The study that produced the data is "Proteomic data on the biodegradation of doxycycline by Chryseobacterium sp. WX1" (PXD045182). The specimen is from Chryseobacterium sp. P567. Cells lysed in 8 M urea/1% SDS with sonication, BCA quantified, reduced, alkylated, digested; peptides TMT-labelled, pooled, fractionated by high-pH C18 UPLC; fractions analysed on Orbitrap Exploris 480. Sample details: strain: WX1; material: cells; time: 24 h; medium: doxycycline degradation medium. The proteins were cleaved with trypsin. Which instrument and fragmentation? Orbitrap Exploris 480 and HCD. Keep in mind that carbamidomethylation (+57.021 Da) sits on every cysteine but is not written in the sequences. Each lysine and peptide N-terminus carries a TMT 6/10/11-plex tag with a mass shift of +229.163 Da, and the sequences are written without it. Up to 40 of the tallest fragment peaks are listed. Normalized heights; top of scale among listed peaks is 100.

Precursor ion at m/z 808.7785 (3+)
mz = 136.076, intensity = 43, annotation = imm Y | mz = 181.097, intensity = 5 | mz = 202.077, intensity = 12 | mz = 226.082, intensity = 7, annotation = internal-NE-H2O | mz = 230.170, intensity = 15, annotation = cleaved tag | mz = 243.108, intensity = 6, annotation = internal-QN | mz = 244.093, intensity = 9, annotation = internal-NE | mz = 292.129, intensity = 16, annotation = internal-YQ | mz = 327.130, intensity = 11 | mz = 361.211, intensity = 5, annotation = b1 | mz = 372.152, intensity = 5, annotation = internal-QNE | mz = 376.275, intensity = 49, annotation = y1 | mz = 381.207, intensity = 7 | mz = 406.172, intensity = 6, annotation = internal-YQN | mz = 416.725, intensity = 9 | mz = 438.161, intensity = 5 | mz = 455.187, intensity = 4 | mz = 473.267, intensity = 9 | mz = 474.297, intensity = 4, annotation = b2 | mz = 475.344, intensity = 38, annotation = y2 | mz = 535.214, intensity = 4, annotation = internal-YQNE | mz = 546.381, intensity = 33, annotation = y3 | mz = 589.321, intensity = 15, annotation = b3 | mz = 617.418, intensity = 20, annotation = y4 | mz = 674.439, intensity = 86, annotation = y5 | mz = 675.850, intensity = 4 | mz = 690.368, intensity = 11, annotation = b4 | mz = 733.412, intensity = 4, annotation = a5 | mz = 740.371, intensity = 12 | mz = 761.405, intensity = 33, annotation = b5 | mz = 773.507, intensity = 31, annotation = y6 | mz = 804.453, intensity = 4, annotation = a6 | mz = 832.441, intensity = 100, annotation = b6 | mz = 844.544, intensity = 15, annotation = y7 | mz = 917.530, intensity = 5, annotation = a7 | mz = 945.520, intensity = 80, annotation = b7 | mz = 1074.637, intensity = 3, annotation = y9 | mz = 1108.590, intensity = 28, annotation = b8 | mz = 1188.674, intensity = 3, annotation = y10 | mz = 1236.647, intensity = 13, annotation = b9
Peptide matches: {"MIDTAAIYQNETAVGAAVK": "99%"}
Modifications: only the fixed ones
Precursor mass error: +0.0 ppm
Matched intensity: 90%
Bonds covered: 17 of 18
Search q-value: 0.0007
From protein: Aldo/keto reductase (EG352_20375, A0AAD0Z2R5)
Residues: 50-68